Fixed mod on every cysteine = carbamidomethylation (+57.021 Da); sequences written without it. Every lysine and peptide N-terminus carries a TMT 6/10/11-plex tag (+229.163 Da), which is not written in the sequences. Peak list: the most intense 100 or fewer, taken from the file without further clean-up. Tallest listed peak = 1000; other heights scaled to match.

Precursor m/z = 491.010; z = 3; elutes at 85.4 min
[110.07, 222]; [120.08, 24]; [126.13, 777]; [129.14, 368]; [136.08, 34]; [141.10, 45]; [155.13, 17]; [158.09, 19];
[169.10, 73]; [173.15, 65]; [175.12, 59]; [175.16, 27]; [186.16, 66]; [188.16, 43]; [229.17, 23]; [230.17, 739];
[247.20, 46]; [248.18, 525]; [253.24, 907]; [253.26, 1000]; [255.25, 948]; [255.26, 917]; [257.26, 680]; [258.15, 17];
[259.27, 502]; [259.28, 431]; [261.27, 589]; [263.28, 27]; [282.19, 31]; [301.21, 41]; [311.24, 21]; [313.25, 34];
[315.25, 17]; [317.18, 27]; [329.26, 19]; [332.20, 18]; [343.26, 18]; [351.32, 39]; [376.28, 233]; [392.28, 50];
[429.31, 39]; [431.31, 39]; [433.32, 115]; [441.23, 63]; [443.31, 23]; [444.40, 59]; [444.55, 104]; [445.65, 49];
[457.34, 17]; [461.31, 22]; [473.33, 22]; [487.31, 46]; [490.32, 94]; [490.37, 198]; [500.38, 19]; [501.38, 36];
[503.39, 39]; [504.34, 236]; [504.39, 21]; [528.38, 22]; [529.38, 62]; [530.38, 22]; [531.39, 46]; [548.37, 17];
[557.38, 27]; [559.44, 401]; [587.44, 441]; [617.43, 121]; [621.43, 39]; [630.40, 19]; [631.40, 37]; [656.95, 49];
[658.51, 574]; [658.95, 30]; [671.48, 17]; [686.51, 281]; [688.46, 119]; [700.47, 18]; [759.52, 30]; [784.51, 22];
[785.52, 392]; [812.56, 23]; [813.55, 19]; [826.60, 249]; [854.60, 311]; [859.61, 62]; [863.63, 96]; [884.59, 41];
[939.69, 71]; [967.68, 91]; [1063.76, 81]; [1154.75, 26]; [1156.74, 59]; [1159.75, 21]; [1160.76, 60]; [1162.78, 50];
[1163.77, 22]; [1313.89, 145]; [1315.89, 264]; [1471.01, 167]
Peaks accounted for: 376.28 is y1, 504.34 is y2, 617.43 is y3, 688.46 is y4, 785.52 is y5, 884.59 is y6, 587.44 is b1, 686.51 is b2, 392.28 is b3 2+, 854.60 is b4, 967.68 is b5, 548.37 is b6 2+, 487.31 is y2-NH3, 559.44 is a1, 658.51 is a2, 826.60 is a4, 939.69 is a5, 1471.01 is precursor, 282.19 is PAI internal, 230.17 is whole tag, 126.13 is tag reporter, 129.14 is tag reporter
Matches:
1. KVPAIQK, probability 90%
Modifications: only the fixed ones
Organism: Mytilus galloprovincialis
Measured neutral mass: 1470.008 Da

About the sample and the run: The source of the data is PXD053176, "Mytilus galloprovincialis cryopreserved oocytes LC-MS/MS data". The biological source of the sample is Mytilus galloprovincialis. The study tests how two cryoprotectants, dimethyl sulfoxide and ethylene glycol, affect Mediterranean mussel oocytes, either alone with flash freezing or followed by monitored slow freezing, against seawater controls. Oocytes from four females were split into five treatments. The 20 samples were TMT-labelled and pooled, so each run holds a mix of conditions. Conditions of this sample: material: oocytes; multiplexed conditions: seawater control, DMSO 1.5 M, ethylene glycol 1.5 M, each cryoprotectant with flash freezing or monitored slow freezing; fraction: 8. Digest: trypsin. The measurements were made on LTQ Orbitrap Elite.